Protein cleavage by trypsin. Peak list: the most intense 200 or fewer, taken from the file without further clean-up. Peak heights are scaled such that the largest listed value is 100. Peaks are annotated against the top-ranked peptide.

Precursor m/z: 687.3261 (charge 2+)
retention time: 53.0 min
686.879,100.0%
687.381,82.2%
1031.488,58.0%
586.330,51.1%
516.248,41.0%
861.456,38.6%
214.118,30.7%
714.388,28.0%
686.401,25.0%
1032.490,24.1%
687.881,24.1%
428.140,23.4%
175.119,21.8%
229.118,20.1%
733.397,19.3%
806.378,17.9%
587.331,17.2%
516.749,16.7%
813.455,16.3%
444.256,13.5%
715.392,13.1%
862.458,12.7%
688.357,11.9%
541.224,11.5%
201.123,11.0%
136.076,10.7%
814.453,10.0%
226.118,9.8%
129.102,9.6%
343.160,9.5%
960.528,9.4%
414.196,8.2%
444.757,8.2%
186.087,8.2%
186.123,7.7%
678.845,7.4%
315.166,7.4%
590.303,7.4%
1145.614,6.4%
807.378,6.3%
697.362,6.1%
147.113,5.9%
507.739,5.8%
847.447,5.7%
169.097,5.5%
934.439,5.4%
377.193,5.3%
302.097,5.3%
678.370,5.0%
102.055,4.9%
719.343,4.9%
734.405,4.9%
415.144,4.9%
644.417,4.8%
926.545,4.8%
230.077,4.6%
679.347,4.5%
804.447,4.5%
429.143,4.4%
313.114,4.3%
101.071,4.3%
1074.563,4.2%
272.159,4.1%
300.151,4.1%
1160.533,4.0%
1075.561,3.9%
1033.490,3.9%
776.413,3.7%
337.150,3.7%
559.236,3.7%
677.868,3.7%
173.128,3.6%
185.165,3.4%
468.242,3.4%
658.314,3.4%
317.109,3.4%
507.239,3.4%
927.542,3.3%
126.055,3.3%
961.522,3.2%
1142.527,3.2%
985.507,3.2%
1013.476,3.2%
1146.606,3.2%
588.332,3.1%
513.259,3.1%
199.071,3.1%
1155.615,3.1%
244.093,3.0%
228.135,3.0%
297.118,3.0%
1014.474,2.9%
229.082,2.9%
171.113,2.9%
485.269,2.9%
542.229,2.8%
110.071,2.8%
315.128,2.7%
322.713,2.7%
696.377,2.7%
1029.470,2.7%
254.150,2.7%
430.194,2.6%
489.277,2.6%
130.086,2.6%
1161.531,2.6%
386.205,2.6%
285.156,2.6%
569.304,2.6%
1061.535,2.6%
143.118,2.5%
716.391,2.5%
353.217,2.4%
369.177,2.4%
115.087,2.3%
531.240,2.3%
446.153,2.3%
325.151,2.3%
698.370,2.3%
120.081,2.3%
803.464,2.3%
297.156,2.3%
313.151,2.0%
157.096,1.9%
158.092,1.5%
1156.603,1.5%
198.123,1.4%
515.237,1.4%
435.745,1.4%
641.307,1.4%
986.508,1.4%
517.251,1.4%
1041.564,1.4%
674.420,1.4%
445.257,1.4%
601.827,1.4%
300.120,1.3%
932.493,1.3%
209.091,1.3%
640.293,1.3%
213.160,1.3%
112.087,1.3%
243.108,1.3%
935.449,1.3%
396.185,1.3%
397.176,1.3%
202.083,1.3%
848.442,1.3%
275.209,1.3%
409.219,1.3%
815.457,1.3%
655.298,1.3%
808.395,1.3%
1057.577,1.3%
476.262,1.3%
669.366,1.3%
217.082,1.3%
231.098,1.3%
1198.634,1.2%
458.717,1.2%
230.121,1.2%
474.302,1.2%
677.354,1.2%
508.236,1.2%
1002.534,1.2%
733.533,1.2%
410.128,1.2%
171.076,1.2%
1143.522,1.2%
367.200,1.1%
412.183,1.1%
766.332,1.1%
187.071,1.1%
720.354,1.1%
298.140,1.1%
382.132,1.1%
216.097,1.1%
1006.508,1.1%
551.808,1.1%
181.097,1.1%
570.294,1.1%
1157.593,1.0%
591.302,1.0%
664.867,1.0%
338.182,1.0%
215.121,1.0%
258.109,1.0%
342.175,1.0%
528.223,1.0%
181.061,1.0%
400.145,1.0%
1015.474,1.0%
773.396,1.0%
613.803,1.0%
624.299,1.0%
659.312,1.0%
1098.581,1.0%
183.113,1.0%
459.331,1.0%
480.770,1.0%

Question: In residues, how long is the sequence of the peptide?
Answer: Residues: 12.

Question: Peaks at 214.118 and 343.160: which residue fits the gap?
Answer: The distance between the peaks is 129.042, which fits the residue mass of glutamate (E), 129.043.

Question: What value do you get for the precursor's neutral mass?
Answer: 1372.638 Da, where the mass equals 2 times (m/z − 1.00728).

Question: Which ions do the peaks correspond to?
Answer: y1 = 175.119, y2 = 377.193, y3 = 476.262, y4 = 590.303, y5 = 719.343, y6 = 806.378, y7 = 934.439, y8 = 1031.488, y8++ = 516.248, y9 = 1160.533, b3 = 214.118, b4 = 343.160, b7 = 655.298, y1-NH3 = 158.092, y7-H2O++ = 458.717, y8-H2O = 1013.476, y8-H2O++ = 507.239, y8-NH3++ = 507.739, y9-H2O = 1142.527, b4-H2O = 325.151, b8-H2O = 766.332, a3 = 186.123, a4 = 315.166, PQS internal = 313.151, SENV internal = 430.194, Imm-Q = 101.071, Imm-E = 102.055, Imm-R-NH3 = 112.087, b3 iso1 = 215.121, y8-NH3++ iso1 = 508.236, y8++ iso1 = 516.749, y8++ iso2 = 517.251, y4 iso1 = 591.302, y6 iso1 = 807.378, y7 iso1 = 935.449, y8-H2O iso1 = 1014.474, y8-H2O iso2 = 1015.474, y8 iso1 = 1032.490, y8 iso2 = 1033.490, y9-H2O iso1 = 1143.522, y9 iso1 = 1161.531

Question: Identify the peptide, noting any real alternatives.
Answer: GGVEPQSENVW(ox)R
Conf.: good

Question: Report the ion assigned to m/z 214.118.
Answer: Peak m/z 214.118 -> b3: the first 3 residues (GGV), charge 1+.